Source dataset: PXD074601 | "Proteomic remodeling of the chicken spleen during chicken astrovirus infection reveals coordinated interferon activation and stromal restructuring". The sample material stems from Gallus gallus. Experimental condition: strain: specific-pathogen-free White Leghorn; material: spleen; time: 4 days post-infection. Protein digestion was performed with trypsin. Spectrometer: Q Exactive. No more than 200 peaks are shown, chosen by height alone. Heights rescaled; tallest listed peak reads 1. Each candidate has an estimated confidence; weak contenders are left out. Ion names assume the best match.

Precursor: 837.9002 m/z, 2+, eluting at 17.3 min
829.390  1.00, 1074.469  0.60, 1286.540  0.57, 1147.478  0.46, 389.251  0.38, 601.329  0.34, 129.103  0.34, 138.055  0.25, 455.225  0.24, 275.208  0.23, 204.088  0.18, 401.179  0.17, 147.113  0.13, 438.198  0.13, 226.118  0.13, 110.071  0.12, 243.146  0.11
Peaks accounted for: 147.113 y1; 275.208 y2; 389.251 y3; 601.329 y5; 401.179 b3; 1074.469 b9; 1286.540 b11; 129.103 y1-H2O; 829.390 p-NH3^2+; 243.146 int. NK; 455.225 int. PDNK
Leading candidate: REDVQESETPDNKK (0.90)
Modified residues: none; Chemical formula: C67H111N21O29; Precursor mass error: +0.1 ppm; Intensity explained: 77%; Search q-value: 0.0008; Source protein: Nucleolar and coiled-body phosphoprotein 1 (NOLC1, A0A8V0Z6M3); Protein positions: 584-597; Species: Gallus gallus; Precursor neutral mass: 1673.786 Da; Stretches of unproven order: R1-D3, V4-T9, P10-D11